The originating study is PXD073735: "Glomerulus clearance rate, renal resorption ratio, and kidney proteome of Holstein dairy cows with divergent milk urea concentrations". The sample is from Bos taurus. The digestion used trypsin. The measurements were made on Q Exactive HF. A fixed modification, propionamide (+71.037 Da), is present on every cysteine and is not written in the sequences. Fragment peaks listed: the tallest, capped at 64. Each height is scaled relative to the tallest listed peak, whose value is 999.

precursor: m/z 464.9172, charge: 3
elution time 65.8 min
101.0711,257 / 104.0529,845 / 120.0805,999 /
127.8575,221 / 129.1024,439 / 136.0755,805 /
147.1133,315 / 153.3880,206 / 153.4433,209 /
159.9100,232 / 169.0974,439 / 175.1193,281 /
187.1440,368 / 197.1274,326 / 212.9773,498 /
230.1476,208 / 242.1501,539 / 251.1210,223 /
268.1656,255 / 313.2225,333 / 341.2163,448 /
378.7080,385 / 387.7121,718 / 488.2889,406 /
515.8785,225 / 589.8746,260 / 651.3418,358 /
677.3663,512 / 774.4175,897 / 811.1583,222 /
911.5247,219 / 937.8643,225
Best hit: AGLVFMPGTIQMK, probability 0.99
Modified residues: none
Elemental formula: C63H105N15O16S2
Calculated monoisotopic mass: 1391.7305 Da
Precursor mass error: -0.5 ppm
Bonds covered: 6 of 12
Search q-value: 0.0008
Order taken from the database: A1-L3, G8-M12
Labelled peaks: [(120.0805, "imm. F"), (774.4175, "y7"), (104.0529, "imm. M"), (387.7121, "y7 2+"), (242.1501, "b3"), (677.3663, "y6"), (341.2163, "b4"), (129.1024, "y1-H2O"), (488.2889, "b5"), (378.7080, "y7-H2O 2+"), (313.2225, "a4"), (147.1133, "y1"), (101.0711, "a2")]